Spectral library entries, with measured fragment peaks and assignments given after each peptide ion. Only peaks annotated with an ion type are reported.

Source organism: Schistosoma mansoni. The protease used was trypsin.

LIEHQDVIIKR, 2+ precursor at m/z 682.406
101.071  13 <imm Q>
102.055  14 <imm E>
110.071  100 <imm H>
175.119  66 <y1>
199.180  28 <a2>
227.175  15 <b2>
416.297  9 <y3>
560.322  8 <y9-18^2>
628.452  20 <y5>
743.476  17 <y6>
871.535  37 <y7>
1137.638  17 <y9>
Probability: 0.99

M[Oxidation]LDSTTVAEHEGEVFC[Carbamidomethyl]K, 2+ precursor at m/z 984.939
147.113  9 <y1>
197.129  11 <b2-64>
233.132  40 <a2>
261.127  31 <b2>
289.133  5 <y2-18>
307.143  37 <y2>
308.107  6 <int. FC[Carbamidomethyl]>
312.155  11 <b3-64>
376.153  31 <b3>
454.212  27 <y3>
463.186  11 <b4>
553.280  17 <y4>
739.343  27 <y6>
868.387  17 <y7>
1005.447  46 <y8>
1134.492  22 <y9>
1205.524  100 <y10>
1304.596  21 <y11>
1352.589  6 <b13-64>
1405.636  37 <y12>
1416.589  4 <b13>
1506.679  19 <y13>
1593.716  22 <y14>
1708.747  22 <y15>
Probability: 0.99